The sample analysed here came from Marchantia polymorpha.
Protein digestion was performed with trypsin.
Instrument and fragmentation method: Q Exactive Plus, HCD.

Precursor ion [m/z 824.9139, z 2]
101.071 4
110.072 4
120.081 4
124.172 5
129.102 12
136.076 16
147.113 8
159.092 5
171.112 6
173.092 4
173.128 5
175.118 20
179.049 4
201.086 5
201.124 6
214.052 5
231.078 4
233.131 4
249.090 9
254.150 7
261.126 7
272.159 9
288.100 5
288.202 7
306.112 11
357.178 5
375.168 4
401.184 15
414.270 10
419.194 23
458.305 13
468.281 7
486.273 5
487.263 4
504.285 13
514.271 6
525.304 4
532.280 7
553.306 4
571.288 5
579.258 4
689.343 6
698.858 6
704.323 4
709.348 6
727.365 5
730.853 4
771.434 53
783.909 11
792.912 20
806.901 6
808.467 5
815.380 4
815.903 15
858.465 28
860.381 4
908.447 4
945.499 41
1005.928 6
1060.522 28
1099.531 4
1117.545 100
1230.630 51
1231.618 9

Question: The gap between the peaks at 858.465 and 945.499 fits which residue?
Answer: The gap equals 87.034 and corresponds to serine (S), which has a residue mass of 87.032.

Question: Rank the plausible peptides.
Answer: LGTM[Oxidation]LGDSSPSEGLLR (confidence 99%)

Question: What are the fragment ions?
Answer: 1117.545 y11, 771.434 y7, 1230.630 y12, 945.499 y9, 858.465 y8, 1060.522 y10, 419.194 b4, 175.118 y1, 792.912 prec-CH4SO²⁺, 815.903 prec-H2O²⁺, 401.184 b4-H2O, 504.285 a5, 458.305 y4, 306.112 GTM[Oxidation] internal, 272.159 b3, 249.090 TM[Oxidation] internal, 532.280 b5, 254.150 b3-H2O, 288.202 y2, 261.126 M[Oxidation]L internal, 468.281 b5-CH4SO, 514.271 b5-H2O, 171.112 b2, 288.100 GTM[Oxidation]-H2O internal, 727.365 b8-CH4SO, 571.288 b6-H2O, 233.131 M[Oxidation]L-CO internal, 704.323 b7, 231.078 TM[Oxidation]-H2O internal, 730.853 y14-H2O²⁺, 1099.531 y11-H2O, 525.304 b6-CH4SO, 860.381 b9-H2O

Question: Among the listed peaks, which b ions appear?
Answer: b2, b3, b4, b5 and b7.